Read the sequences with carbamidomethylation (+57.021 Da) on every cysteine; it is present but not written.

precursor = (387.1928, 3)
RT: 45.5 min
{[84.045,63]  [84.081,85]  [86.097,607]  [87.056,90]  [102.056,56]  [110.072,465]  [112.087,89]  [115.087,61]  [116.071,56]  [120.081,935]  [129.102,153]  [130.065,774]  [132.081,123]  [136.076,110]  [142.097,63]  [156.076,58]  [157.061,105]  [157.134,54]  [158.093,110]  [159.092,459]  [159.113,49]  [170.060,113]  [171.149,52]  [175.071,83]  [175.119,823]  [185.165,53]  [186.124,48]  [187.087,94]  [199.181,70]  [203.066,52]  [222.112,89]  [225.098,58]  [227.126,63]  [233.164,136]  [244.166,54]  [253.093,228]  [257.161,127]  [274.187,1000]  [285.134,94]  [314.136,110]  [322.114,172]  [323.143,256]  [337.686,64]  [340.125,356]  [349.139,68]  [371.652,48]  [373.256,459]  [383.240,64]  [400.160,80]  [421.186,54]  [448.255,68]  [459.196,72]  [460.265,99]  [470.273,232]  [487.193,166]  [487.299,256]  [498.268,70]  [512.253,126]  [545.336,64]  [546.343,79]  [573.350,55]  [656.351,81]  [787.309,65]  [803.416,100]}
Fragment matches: y1 +R (175.119), y2 +V (274.187), y3 +V (373.256), y4 +N (487.299), b2 +SD (203.066), b3 +H (340.125), b4 +F (487.193), b6 +WN (787.309), y1-NH3 (158.093), y2-NH3 (257.161), y4-NH3 (470.273), y5-NH3 (656.351), y6-NH3 (803.416), b3-H2O (322.114), a2 (175.071), a4 (459.196), internal DH-CO (225.098), internal DH (253.093), internal HF (285.134), internal DHF (400.160), imm(N) (87.056), imm(H) (110.072), imm(R-NH3) (112.087), imm(F) (120.081), imm(W) (159.092)
Shortlist:
1. SDHFWNVVR, 99%
Error: -0.4 ppm | Share of listed intensity explained: 60% | Bond coverage: 7 of 8 | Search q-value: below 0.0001 | Source protein: [acyl-carrier-protein] S-malonyltransferase (fabD, Q1D5F1) | Species: Myxococcus xanthus | Neutral mass: 1158.557 Da | Stretches of unproven order: S1-D2

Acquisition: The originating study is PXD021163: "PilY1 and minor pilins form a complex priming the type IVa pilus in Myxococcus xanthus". Sample species: Myxococcus xanthus DK 1622. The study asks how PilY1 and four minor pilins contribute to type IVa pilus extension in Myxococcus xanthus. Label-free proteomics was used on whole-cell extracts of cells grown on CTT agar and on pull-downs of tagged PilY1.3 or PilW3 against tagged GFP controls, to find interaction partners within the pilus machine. Experimental condition: strain: DK1622 derivative. The proteins had been digested by trypsin. Spectrometer: Q Exactive.